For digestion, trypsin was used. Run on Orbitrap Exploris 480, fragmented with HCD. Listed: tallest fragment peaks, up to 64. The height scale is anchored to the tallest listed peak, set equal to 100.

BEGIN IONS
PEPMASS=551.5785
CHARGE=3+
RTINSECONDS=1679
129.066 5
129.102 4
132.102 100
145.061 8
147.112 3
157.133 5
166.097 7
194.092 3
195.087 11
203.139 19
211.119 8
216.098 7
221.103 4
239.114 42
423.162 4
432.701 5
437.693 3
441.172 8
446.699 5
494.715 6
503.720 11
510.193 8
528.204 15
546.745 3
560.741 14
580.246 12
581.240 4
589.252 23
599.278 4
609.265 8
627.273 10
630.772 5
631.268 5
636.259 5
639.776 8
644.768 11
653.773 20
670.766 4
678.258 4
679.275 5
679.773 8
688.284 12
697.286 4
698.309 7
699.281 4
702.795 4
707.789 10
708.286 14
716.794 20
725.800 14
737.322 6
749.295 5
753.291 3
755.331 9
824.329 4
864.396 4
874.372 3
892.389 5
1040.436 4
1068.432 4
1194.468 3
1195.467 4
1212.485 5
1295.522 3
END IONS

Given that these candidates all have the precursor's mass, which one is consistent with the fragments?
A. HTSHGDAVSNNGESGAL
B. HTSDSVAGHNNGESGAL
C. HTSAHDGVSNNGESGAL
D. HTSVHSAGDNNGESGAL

Option B.

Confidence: 99%
Peak identities: 129.066 is int. AG, 132.102 is y1+, 145.061 is int. SG, 195.087 is int. GH, 203.139 is y2+, 211.119 is a2+, 216.098 is int. SGA, 221.103 is b2-H2O+, 239.114 is b2+, 423.162 is b4-H2O+, 437.693 is b9-H2O++, 441.172 is b4+, 446.699 is b9++, 494.715 is b10-H2O++, 503.720 is b10++, 510.193 is b5-H2O+, 528.204 is b5+, 560.741 is b11++, 580.246 is b12-H2O++, 589.252 is b12++, 599.278 is a6+, 609.265 is b6-H2O+, 627.273 is b6+, 644.768 is b13-H2O++, 653.773 is b13++, 688.284 is b14-H2O++, 697.286 is b14++, 698.309 is b7+, 716.794 is b15-H2O++, 725.800 is b15++, 737.322 is b8-H2O+, 755.331 is b8+, 864.396 is a9+, 874.372 is b9-H2O+, 892.389 is b9+